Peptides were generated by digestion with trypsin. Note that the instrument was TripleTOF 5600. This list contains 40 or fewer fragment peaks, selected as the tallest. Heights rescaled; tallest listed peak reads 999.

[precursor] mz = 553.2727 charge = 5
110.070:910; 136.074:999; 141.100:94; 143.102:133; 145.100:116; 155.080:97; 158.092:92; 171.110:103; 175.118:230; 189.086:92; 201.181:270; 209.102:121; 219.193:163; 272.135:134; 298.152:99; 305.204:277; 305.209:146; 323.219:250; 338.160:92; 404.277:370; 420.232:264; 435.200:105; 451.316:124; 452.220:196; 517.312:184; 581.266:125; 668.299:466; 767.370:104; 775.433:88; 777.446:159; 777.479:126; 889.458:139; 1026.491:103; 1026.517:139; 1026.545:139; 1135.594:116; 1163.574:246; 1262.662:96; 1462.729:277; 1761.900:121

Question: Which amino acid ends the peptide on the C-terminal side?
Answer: Arginine, written R.

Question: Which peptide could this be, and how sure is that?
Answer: {"[+304.2054]-DLQNNHHVAEIADYAVSEYNR": "firm"}

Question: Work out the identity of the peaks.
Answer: 110.070 Imm-H | 136.074 Imm-Y | 158.092 y1-17 | 175.118 y1 | 272.135 y2-17 | 305.209 tag ion | 420.232 b1 | 435.200 y3-17 | 452.220 y3 | 581.266 y4 | 668.299 y5 | 767.370 y6 | 775.433 b4 | 889.458 b5 | 1026.517 b6 | 1135.594 a7 | 1163.574 b7 | 1262.662 b8 | 1462.729 b10 | 1761.900 b13

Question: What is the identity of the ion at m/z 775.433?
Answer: The peak at m/z 775.433 belongs to b4, i.e. the first 4 residues (DLQN), charge 1+.

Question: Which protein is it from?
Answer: Cystatin domain-containing protein (Ahy_B04g069555, A0A444ZCY5), residues 35 to 55.

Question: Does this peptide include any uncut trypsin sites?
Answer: No missed cleavages.

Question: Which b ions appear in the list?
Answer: b1, b4, b5, b6, b7, b8, b10 and b13.